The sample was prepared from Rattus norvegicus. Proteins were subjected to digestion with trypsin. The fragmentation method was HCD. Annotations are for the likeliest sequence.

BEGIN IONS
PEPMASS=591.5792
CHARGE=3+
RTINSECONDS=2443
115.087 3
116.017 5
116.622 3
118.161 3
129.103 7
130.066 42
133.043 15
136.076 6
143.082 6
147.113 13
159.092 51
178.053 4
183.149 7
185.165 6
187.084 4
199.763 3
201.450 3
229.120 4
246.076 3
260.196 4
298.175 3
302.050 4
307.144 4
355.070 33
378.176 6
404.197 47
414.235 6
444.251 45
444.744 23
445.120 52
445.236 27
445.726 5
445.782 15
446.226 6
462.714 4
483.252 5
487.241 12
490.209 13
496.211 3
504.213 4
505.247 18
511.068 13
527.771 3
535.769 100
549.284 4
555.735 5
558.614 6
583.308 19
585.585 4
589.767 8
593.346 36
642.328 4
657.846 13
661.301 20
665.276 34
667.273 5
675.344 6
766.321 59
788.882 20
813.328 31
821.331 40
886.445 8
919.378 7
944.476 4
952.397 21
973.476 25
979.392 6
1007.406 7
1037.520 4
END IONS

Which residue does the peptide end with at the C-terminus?
Lysine (K)

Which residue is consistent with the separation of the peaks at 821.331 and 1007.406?
Gap: 186.075 | Match: tryptophan (W) | Residue mass: 186.079

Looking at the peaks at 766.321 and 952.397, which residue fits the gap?
The observed gap, 186.076, agrees with the residue mass of tryptophan (W), 186.079.

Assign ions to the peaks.
y6 766.321, immonium W 159.092, y3 404.197, b7 821.331, y5 665.276, y7 952.397, b6 661.301, y4 505.247, immonium C(cam) 133.043, y1 147.113, y4-H2O 487.241, b8 1007.406, y1-H2O 129.103, b4 414.235, b5-H2O 483.252, b8²⁺ 504.213, y2 307.144, precursor-H2O³⁺ 585.585

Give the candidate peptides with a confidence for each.
KGEVSC(cam)C(cam)WTC(cam)TPC(cam)K 99%

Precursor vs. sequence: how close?
m/z calculated: 591.5789. Resulting error: +0.4 ppm.

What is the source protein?
Metabotropic glutamate receptor 5 (Grm5, P31424), residues 524 to 537.